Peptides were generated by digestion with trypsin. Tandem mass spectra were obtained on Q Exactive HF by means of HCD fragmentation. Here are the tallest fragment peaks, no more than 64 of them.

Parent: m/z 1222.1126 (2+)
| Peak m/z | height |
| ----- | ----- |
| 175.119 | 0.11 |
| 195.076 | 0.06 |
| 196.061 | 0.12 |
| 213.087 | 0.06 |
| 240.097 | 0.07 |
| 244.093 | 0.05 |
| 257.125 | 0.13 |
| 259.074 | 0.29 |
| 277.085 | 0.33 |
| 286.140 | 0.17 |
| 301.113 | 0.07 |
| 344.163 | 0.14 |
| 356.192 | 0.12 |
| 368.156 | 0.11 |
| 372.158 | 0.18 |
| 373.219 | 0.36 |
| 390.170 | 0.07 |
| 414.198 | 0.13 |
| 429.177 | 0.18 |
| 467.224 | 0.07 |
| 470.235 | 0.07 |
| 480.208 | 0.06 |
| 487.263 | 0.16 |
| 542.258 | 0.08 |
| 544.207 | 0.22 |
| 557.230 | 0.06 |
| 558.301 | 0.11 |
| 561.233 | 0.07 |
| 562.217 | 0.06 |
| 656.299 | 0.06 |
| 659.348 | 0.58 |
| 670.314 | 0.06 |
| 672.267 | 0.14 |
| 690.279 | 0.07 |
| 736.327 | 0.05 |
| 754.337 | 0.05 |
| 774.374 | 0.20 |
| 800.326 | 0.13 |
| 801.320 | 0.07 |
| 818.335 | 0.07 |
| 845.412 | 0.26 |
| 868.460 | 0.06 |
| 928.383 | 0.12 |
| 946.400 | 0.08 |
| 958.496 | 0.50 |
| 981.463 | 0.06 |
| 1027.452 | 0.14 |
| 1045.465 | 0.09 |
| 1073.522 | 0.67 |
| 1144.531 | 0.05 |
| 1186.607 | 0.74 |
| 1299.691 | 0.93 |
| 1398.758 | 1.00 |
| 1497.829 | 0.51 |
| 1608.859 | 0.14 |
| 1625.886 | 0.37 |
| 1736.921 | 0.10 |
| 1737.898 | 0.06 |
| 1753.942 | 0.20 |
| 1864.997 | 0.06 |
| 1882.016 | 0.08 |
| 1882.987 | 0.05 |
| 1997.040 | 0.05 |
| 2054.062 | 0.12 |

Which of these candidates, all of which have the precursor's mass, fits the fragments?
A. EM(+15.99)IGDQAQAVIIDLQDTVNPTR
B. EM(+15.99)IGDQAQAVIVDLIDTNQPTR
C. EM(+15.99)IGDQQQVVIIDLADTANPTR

Select C (EM(+15.99)IGDQQQVVIIDLADTANPTR).

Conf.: 0.99
Peak annotations: 175.119 is y1 | 213.087 is b2-CH4SO | 244.093 is internal DQ | 257.125 is internal QQ | 259.074 is b2-H2O | 277.085 is b2 | 286.140 is internal IGD | 301.113 is internal GDQ | 356.192 is y3-NH3 | 372.158 is b3-H2O | 373.219 is y3 | 390.170 is b3 | 414.198 is internal IGDQ | 429.177 is b4-H2O | 470.235 is y4-NH3 | 487.263 is y4 | 544.207 is b5-H2O | 558.301 is y5 | 562.217 is b5 | 659.348 is y6 | 672.267 is b6-H2O | 690.279 is b6 | 754.337 is b7-CH4SO | 774.374 is y7 | 800.326 is b7-H2O | 818.335 is b7 | 845.412 is y8 | 928.383 is b8-H2O | 946.400 is b8 | 958.496 is y9 | 981.463 is b9-CH4SO | 1027.452 is b9-H2O | 1045.465 is b9 | 1073.522 is y10 | 1144.531 is b10 | 1186.607 is y11 | 1299.691 is y12 | 1398.758 is y13 | 1497.829 is y14 | 1608.859 is y15-NH3 | 1625.886 is y15 | 1736.921 is y16-NH3 | 1753.942 is y16 | 1882.016 is y17 | 1997.040 is y18 | 2054.062 is y19